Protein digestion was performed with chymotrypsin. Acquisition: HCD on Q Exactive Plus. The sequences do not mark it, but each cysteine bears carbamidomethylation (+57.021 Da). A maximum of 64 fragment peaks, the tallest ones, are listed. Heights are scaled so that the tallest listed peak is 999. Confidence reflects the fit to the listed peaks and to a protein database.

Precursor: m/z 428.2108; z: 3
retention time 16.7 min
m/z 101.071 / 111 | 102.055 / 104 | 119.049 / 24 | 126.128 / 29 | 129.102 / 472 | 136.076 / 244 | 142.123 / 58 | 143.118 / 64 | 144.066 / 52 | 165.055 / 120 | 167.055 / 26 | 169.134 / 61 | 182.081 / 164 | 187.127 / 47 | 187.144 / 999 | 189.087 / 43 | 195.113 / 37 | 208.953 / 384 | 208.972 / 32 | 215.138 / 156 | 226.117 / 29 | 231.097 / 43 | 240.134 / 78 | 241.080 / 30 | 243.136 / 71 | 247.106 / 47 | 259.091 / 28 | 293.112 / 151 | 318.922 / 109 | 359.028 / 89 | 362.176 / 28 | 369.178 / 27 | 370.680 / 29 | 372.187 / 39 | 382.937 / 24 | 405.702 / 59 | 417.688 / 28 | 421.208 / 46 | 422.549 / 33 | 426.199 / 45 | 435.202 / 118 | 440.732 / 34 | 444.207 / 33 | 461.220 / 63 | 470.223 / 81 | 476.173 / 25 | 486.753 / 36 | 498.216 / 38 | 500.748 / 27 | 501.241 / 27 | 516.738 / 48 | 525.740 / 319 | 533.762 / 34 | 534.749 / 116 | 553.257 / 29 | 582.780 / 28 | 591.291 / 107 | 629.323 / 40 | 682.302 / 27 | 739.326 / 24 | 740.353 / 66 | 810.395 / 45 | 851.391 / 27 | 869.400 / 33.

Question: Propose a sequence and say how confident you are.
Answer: TLEEKENKEY
Estimated probability: 99%

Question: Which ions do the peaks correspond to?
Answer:
102.055 → immonium E
136.076 → immonium Y
182.081 → y1
187.144 → a2
215.138 → b2
231.097 → int EE-CO
241.080 → int EE-H2O
259.091 → int EE
293.112 → y2-H2O
372.187 → int KEN
405.702 → y6++
421.208 → y3-H2O
461.220 → y7-H2O++
470.223 → y7++
486.753 → b8++
525.740 → y8-H2O++
534.749 → y8++
553.257 → y4
582.780 → y9-NH3++
591.291 → y9++
682.302 → y5
810.395 → y6

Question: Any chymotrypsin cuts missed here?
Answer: Missed cleavage count: 1; located after L2.

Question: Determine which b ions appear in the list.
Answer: b2 and b8.

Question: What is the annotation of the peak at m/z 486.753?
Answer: m/z 486.753 is identified as b8++, representing the first 8 residues (TLEEKENK), charge 2+.